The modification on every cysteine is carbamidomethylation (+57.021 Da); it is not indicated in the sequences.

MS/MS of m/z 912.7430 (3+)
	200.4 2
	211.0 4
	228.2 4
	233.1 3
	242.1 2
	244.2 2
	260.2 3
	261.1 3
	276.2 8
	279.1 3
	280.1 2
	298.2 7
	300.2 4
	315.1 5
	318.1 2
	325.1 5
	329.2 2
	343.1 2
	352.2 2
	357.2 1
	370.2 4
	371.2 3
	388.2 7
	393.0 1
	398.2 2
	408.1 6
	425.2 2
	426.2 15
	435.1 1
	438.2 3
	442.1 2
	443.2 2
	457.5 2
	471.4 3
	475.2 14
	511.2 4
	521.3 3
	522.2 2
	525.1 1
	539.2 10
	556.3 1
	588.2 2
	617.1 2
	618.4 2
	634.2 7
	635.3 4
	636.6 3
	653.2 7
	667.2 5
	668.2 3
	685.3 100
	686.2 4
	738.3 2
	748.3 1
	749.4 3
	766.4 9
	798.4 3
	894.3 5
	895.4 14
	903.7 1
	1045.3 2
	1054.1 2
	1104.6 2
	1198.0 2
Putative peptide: IFGFTPTNGM(ox)HNIHM(ox)NQGNAMDTR
ID confidence: 45%
Lower-ranked matches: IFGFTPTNGMHNIHM(ox)NQGNAM(ox)DTR - 5%; IFGFTPTNGM(ox)HNIHMNQGNAM(ox)DTR - 5%; something unlisted - 45%
Localization is not certain.
Annotation (best match):
	200.4 2 (?)
	211.0 4 (?)
	228.2 4 (?)
	233.1 3 (?)
	242.1 2 (?)
	244.2 2 (?)
	260.2 3 (?)
	261.1 3 (b(2))
	276.2 8 (y(2))
	279.1 3 (?)
	280.1 2 (?)
	298.2 7 (?)
	300.2 4 (b(3)-H2O)
	315.1 5 (?)
	318.1 2 (b(3))
	325.1 5 (?)
	329.2 2 (?)
	343.1 2 (?)
	352.2 2 (?)
	357.2 1 (?)
	370.2 4 (?)
	371.2 3 (?)
	388.2 7 (?)
	393.0 1 (?)
	398.2 2 (?)
	408.1 6 (?)
	425.2 2 (?)
	426.2 15 (?)
	435.1 1 (?)
	438.2 3 (?)
	442.1 2 (?)
	443.2 2 (?)
	457.5 2 (?)
	471.4 3 (?)
	475.2 14 (?)
	511.2 4 (?)
	521.3 3 (?)
	522.2 2 (?)
	525.1 1 (?)
	539.2 10 (?)
	556.3 1 (?)
	588.2 2 (?)
	617.1 2 (?)
	618.4 2 (?)
	634.2 7 (?)
	635.3 4 (?)
	636.6 3 (?)
	653.2 7 (?)
	667.2 5 (?)
	668.2 3 (?)
	685.3 100 (?)
	686.2 4 (?)
	738.3 2 (?)
	748.3 1 (?)
	749.4 3 (?)
	766.4 9 (?)
	798.4 3 (?)
	894.3 5 (?)
	895.4 14 (?)
	903.7 1 (?)
	1045.3 2 (?)
	1054.1 2 (?)
	1104.6 2 (?)
	1198.0 2 (?)

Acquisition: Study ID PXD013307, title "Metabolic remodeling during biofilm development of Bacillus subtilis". This sample is of Bacillus subtilis subsp. subtilis NCIB 3610 = ATCC 6051 = DSM 10 origin. Experimental condition: strain: NCIB 3610; material: pellicle biofilm cells; time: 32 h. The peptides come from proteins digested with trypsin. Fragmentation mode: HCD. The fragment scans are low resolution (about ±0.5 m/z).